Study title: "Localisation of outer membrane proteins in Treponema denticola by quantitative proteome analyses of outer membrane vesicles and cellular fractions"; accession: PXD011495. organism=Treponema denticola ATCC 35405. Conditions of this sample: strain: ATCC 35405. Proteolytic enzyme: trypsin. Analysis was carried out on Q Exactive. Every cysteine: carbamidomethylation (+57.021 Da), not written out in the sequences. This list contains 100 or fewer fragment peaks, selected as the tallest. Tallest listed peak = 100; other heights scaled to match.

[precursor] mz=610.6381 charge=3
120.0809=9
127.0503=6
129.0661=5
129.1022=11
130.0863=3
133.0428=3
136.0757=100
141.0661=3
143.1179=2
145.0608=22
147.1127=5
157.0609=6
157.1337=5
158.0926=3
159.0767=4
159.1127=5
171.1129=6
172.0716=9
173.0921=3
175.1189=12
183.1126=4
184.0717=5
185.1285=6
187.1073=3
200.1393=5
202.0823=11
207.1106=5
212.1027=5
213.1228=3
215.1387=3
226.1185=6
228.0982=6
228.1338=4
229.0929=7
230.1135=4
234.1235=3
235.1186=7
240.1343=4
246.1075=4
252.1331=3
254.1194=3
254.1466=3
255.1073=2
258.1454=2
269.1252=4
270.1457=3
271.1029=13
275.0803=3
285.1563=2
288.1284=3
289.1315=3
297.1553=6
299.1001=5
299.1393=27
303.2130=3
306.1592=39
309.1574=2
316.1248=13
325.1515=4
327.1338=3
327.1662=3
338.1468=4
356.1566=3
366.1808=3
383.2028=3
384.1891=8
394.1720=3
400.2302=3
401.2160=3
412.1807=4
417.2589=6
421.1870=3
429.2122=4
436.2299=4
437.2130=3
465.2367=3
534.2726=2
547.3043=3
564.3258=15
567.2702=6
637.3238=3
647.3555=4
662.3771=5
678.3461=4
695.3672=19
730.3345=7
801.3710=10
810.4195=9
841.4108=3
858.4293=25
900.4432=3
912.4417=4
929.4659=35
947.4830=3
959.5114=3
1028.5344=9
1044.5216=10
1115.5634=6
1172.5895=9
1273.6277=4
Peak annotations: 120.0809 imm F | 127.0503 b2-H2O | 129.0661 GA internal | 129.1022 y1-H2O | 130.0863 y1-NH3 | 136.0757 imm Y | 141.0661 TG-H2O internal | 143.1179 LG-CO internal | 145.0608 b2 | 147.1127 y1 | 159.0767 TG internal | 159.1127 SV-CO internal | 171.1129 LG internal | 172.0716 GN internal | 173.0921 AT internal | 184.0717 b3-H2O | 187.1073 SV internal | 200.1393 NL-CO internal | 202.0823 b3 | 212.1027 GAT-H2O internal | 228.0982 TGS-H2O internal | 228.1338 NL internal | 229.0929 GGN internal | 230.1135 GAT internal | 240.1343 SVA-H2O internal | 246.1075 TGS internal | 258.1454 SVA internal | 285.1563 GNL internal | 288.1284 a4 | 299.1001 b4-NH3 | 303.2130 y2 | 316.1248 b4 | 400.2302 y3-NH3 | 401.2160 a5 | 412.1807 b5-NH3 | 417.2589 y3 | 429.2122 b5 | 465.2367 y7++ | 547.3043 y4-NH3 | 564.3258 y4 | 637.3238 y11++ | 678.3461 y5-NH3 | 695.3672 y5 | 841.4108 y6-NH3 | 858.4293 y6 | 912.4417 y7-NH3 | 929.4659 y7 | 1028.5344 y8 | 1115.5634 y9 | 1172.5895 y10 | 1273.6277 y11
Top hit: SGGNLGATGSVAYMFNRK
Conf.: 0.99
Elemental formula: C78H124N24O25S
Matched intensity: 61%
Bonds covered: 15 of 17
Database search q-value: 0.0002
Measured neutral mass: 1828.892 Da